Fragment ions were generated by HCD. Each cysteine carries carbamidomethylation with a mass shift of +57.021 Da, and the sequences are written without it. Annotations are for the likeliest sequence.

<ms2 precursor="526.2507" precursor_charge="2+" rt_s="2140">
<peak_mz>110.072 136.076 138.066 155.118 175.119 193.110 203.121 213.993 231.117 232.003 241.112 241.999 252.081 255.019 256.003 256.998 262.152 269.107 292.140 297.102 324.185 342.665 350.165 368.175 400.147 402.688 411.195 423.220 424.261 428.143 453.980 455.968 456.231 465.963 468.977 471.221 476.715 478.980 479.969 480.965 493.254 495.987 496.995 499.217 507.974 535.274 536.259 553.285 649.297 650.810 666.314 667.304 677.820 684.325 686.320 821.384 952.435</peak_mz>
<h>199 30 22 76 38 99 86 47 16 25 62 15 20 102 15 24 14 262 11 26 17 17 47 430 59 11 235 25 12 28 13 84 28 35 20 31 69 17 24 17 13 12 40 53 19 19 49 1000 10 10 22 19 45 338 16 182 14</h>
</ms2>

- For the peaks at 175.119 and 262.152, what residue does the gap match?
  The peaks are 87.033 apart, matching serine (S) with residue mass 87.032.

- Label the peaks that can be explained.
  175.12 -> y1, 262.15 -> y2, 456.23 -> y4, 553.29 -> y5, 684.33 -> y6, 342.67 -> y6(2+), 821.38 -> y7, 411.20 -> y7(2+), 476.72 -> y8(2+), 231.12 -> b2, 368.18 -> b3, 499.22 -> b4, 535.27 -> y5-H2O, 536.26 -> y5-NH3, 666.31 -> y6-H2O, 667.30 -> y6-NH3, 350.17 -> b3-H2O, 203.12 -> a2, 471.22 -> a4, 241.11 -> internal MH-CO, 269.11 -> internal MH, 292.14 -> internal PGH, 400.15 -> internal MHM, 110.07 -> imm H

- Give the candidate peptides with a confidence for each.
  1. VMHMPGHSR (0.99)

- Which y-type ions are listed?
  y1, y2, y4, y5, y6, y7 and y8.

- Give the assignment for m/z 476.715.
  Ion y8(2+) is the peak at m/z 476.715: the last 8 residues (MHMPGHSR), charge 2+.

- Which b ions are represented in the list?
  b2, b3 and b4.